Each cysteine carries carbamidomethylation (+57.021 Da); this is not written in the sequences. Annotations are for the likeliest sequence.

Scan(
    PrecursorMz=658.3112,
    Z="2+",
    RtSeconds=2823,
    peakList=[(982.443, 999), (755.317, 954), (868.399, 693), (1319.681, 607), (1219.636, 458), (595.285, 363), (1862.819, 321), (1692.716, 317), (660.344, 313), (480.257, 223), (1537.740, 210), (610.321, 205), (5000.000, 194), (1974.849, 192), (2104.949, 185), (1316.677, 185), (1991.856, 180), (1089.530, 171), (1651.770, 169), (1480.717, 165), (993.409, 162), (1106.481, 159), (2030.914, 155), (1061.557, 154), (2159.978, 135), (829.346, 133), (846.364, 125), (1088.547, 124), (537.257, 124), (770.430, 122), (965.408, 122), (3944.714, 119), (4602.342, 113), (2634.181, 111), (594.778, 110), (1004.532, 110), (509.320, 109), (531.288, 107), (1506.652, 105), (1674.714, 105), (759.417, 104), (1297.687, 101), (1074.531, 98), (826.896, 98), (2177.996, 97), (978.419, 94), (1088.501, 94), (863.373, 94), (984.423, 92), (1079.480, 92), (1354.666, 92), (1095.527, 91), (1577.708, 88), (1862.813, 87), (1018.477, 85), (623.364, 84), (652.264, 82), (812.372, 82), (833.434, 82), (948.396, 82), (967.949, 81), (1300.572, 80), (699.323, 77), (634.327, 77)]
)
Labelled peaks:
480.257,y(4)
595.285,y(5)
755.317,y(6)
868.399,y(7)
982.443,y(8)
1095.527,y(9)
965.408,y(8)-17
Ranking:
#1 GYINLCDAAYR: 70%
#2 GYINICDAAYR: 30%
I/L variants: identical fragment masses.

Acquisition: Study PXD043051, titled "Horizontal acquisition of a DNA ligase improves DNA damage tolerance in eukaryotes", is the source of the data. The sample derives from Adineta vaga. The sample: material: whole animal soluble protein extract. Digestion: trypsin. The mass spectrometer used for acquisition was timsTOF Pro.